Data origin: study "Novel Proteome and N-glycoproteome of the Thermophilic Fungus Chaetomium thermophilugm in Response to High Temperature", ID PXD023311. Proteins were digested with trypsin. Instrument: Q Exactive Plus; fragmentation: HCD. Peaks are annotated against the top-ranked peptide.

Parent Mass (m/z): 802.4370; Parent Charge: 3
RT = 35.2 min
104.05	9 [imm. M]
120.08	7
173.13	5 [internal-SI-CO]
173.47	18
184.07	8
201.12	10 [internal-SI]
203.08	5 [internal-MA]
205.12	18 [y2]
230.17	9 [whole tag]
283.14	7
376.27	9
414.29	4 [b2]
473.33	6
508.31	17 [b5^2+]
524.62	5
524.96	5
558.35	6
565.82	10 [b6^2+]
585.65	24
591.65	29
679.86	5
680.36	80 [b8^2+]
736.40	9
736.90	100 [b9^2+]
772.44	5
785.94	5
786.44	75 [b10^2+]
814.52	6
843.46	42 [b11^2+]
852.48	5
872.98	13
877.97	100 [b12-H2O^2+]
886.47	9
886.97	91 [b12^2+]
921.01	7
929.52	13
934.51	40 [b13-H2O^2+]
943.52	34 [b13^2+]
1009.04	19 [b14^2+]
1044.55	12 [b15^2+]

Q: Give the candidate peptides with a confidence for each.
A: {"(tmt)-ALK(tmt)EN(deam)DNDIVNSIMALSV": "probable"}

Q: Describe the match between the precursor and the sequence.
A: The calculated value is m/z 802.4381, and the resulting error is -1.4 ppm.

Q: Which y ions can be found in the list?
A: y2.